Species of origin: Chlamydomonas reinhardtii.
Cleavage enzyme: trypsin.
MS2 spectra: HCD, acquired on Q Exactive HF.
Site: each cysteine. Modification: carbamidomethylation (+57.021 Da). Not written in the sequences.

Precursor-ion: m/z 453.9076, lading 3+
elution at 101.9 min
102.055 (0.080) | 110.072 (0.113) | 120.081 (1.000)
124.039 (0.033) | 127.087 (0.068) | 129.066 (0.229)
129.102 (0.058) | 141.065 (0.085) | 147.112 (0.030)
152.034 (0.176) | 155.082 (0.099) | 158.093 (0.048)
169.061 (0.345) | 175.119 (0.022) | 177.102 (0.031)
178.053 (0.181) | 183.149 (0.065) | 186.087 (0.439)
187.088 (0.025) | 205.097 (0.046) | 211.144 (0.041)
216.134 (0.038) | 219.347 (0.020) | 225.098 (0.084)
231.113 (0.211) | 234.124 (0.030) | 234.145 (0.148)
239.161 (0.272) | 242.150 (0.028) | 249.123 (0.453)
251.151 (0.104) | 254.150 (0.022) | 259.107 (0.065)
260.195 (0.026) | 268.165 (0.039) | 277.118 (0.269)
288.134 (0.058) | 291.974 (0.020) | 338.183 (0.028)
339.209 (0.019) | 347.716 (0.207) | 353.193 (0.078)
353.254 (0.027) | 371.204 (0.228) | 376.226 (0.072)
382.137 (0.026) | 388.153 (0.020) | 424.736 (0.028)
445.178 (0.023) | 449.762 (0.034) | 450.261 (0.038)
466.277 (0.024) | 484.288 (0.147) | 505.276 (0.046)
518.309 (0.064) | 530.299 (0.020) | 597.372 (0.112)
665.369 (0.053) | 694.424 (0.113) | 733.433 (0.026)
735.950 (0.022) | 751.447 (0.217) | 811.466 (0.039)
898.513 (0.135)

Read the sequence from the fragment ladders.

Precursor: m/z 453.9076; charge: 3+; neutral mass: 1358.701 Da.

y series, C-terminal end first, starting from the mass of water plus a proton (19.018):
y1 147.112: +128.094 = K
y2 234.145: +87.033 = S
y3 371.204: +137.059 = H
y4 484.288: +113.084 = L/I
y5 597.372: +113.084 = L/I
y6 694.424: +97.052 = P
y7 751.447: +57.023 = G
y8 898.513: +147.066 = F
Intact peptide (MH+) less the final y ion: 461.20 = a gap, not read here

Together the steps give <461.20>FGPLLHSK, with each open stretch written as its mass. Mass does not tell L from I, so L stands for either.

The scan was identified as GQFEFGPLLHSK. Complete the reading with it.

Gap 461.20 -> GQFE (461.191)
The peptide's calculated mass is 1358.698 Da.

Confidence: 99%
Peak identities: 102.06 = imm(E) | 110.07 = imm(H) | 120.08 = imm(F) | 127.09 = GP-CO internal | 129.10 = y1-H2O | 147.11 = y1 | 155.08 = GP internal | 158.09 = a2 | 169.06 = b2-NH3 | 177.10 = y3-H2O²⁺ | 183.15 = PL-CO internal | 186.09 = b2 | 187.09 = b2+i | 205.10 = FG internal | 211.14 = PL internal | 216.13 = y2-H2O | 225.10 = HS internal | 234.15 = y2 | 249.12 = FE-CO internal | 251.15 = LH internal | 259.11 = FE-H2O internal | 268.17 = GPL internal | 277.12 = FE internal | 338.18 = LHS internal | 347.72 = y6²⁺ | 353.19 = y3-H2O | 371.20 = y3 | 376.23 = y7²⁺ | 449.76 = y8²⁺ | 450.26 = y8²⁺+i | 466.28 = y4-H2O | 484.29 = y4 | 505.28 = y9-H2O²⁺ | 597.37 = y5 | 694.42 = y6 | 733.43 = y7-H2O | 751.45 = y7 | 898.51 = y8